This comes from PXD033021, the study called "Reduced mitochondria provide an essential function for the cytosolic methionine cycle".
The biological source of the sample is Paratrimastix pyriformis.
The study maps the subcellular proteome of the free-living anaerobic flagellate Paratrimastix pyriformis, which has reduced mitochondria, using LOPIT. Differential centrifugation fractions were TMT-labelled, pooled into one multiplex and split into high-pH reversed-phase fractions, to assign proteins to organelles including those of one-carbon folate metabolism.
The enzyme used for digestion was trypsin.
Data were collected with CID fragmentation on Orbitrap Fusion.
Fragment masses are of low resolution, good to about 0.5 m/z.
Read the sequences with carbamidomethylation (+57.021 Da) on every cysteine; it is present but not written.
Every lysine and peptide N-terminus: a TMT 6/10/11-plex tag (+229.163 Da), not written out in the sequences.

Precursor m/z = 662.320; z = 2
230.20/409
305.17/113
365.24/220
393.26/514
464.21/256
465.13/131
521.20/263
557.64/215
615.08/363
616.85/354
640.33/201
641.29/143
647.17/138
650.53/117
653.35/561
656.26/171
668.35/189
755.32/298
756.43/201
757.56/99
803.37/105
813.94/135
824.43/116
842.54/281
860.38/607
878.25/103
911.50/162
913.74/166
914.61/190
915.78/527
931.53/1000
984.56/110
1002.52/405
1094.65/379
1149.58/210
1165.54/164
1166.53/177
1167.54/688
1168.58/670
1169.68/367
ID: YAGFSSCFR
Assignment confidence: near certain, 99%
Chemical formula: C57[13C]4H87N14[15N]O16S
Bond coverage: 8 of 8
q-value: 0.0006
Protein's organism: Paratrimastix pyriformis
Order not shown by the fragments: none
Fragment annotation: y5 (656.26), y6 (803.37), y7 (860.38), y8 (931.53), b1 (393.26), b2 (464.21), b3 (521.20), b4 (668.35), b5 (755.32), b6 (842.54), b7 (1002.52), b8 (1149.58), y2-NH3 (305.17), b6-H2O (824.43), b7-H2O (984.56), a1 (365.24), precursor-H2O++ (653.35)